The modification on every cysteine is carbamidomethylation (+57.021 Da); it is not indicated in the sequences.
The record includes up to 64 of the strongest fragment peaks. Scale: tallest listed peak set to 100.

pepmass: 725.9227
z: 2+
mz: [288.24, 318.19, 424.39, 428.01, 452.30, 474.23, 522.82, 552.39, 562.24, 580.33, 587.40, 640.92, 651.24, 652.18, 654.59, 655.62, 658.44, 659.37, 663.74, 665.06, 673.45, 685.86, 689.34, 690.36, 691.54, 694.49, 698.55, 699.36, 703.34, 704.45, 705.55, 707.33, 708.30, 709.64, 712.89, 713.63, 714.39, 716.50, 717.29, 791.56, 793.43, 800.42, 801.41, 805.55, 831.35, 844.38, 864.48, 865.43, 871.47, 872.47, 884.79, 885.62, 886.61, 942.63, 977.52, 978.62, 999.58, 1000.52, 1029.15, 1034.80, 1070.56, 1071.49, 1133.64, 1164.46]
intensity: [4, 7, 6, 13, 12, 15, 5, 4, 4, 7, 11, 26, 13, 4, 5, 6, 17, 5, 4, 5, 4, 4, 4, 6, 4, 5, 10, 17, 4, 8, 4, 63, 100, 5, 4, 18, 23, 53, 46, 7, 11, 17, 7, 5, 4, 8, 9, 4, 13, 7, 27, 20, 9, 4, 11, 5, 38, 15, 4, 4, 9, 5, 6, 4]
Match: LGPLAGAAAAALGVGGGK
ID confidence: 99%
Competing matches: none found
Chemical formula: C64H111N19O19
Monoisotopic mass: 1449.8304 Da
Precursor error: +0.3 ppm
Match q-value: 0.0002
Protein: Uncharacterized protein (CHLRE_03g148300v5, A0A2K3DVI2)
Position in protein: 912-929
Organism: Chlamydomonas reinhardtii
Precursor neutral mass: 1449.831 Da
Residues whose order the peaks leave open: L1-G2, P3-L4, G13-V14, G15-K18
Explained peaks: 318.19 (y4), 452.30 (b5), 474.23 (y6), 552.39 (a7), 562.24 (b7-H2O), 580.33 (b7), 587.40 (y7), 640.92 (y16++), 651.24 (b8), 652.18 (b8 isotope), 658.44 (y8), 659.37 (y8 isotope), 704.45 (b9-H2O), 705.55 (b9-H2O isotope), 716.50 (precursor-H2O++), 793.43 (b10), 800.42 (y10), 801.41 (y10 isotope), 864.48 (b11), 865.43 (b11 isotope), 871.47 (y11), 872.47 (y11 isotope), 942.63 (y12), 977.52 (b12), 978.62 (b12 isotope), 999.58 (y13), 1000.52 (y13 isotope), 1070.56 (y14), 1071.49 (y14 isotope), 1133.64 (b14)

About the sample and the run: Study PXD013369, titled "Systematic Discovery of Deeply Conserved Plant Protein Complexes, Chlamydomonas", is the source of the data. Species sampled: Chlamydomonas reinhardtii. Sample conditions: run type: fraction series; strain: UTEX 2337 (cell wall-less); material: whole cells; extract: nuclear extract (CelLytic PN kit); method: size exclusion fractionation (BioSep-SEC-s4000), Orbitrap Fusion; fraction: 14. Cleaved with trypsin. Fragment m/z values are accurate only to about 0.5.